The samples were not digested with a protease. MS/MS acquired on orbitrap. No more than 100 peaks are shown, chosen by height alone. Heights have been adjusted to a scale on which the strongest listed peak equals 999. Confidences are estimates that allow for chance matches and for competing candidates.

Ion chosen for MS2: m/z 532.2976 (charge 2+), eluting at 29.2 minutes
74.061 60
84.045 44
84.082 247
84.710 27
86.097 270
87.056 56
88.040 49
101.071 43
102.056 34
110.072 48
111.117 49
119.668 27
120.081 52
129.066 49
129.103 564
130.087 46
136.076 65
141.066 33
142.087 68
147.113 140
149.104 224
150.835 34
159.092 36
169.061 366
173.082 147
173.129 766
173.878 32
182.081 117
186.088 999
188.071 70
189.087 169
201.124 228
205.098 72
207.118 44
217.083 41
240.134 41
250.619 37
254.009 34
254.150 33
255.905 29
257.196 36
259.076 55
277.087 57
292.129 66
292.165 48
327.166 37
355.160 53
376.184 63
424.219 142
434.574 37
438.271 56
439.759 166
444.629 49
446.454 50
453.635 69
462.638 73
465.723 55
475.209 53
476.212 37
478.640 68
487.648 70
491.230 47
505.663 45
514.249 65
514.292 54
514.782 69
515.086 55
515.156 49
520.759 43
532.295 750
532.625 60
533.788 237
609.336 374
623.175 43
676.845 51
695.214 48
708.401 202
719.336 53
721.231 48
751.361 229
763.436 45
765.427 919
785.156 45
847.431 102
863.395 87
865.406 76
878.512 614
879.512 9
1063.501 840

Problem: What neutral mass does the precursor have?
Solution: By the relation M = (m/z − 1.00728) × 2, M is 1062.581 Da.

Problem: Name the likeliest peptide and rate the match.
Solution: GQLGVGNYKK 0.99

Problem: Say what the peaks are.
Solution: 147.113 y1+ | 438.271 y3+ | 609.336 y5+ | 708.401 y6+ | 765.427 y7+ | 878.512 y8+ | 439.759 y8++ | 186.088 b2+ | 129.103 y1-H2O+ | 130.087 y1-NH3+ | 257.196 y2-H2O+ | 169.061 b2-NH3+ | 532.295 precursor++ | 84.045 imm(Q-NH3) | 84.082 imm(K-NH3) | 86.097 imm(L/I) | 87.056 imm(N) | 101.071 imm(Q) | 136.076 imm(Y) | 879.512 y8+ iso1

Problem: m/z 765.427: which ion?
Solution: The signal at m/z 765.427 corresponds to y7+, namely the last 7 residues (GVGNYKK), charge 1+.